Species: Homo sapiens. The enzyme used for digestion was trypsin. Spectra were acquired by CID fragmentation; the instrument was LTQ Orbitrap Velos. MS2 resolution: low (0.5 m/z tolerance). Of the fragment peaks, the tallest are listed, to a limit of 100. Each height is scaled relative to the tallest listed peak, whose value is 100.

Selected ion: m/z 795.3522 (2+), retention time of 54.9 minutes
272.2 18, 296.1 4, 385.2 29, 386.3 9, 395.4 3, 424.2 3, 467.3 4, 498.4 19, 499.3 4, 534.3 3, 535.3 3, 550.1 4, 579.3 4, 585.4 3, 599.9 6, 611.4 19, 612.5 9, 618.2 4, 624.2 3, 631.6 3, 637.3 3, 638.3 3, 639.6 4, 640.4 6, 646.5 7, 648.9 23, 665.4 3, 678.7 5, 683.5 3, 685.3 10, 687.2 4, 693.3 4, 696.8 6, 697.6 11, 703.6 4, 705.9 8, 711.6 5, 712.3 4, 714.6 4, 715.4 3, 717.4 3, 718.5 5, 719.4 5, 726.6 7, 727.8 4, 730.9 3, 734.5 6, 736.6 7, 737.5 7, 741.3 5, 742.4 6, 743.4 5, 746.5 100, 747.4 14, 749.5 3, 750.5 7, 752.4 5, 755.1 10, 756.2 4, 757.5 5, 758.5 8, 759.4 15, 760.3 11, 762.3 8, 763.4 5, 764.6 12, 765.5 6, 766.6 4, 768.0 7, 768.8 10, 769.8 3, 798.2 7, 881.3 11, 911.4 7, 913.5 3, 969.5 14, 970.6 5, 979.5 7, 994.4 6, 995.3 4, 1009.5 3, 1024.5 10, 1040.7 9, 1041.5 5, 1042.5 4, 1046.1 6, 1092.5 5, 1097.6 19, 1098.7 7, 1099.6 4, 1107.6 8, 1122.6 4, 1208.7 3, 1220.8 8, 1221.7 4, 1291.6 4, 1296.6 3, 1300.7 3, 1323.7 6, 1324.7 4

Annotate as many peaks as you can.
* 272.2 = y2 +PR
* 385.2 = y3 +L
* 498.4 = y4 +I
* 611.4 = y5 +I
* 726.6 = y6 +D
* 969.5 = y7 +Y(+79.97)
* 1040.7 = y8 +A
* 1097.6 = y9 +G
* 697.6 = y11 2+ +S(+79.97)E
* 1092.5 = b9
* 1208.7 = y10-H2O
* 881.3 = b8-H3PO4
* 994.4 = b9-H3PO4
* 1107.6 = b10-H3PO4
* 746.5 = prec-H3PO4 2+
* 386.3 = y3 iso1
* 499.3 = y4 iso1
* 612.5 = y5 iso1
* 727.8 = y6 iso1
* 970.6 = y7 iso1
* 995.3 = b9-H3PO4 iso1
* 1041.5 = y8 iso1
* 1098.7 = y9 iso1

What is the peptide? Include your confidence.
1) VPS(+79.97)EGAY(+79.97)DIILPR (firm)

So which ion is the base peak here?
That's prec-H3PO4 2+ at m/z 746.5, in other words the whole peptide after loss of phosphoric acid.

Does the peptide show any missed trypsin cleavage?
None.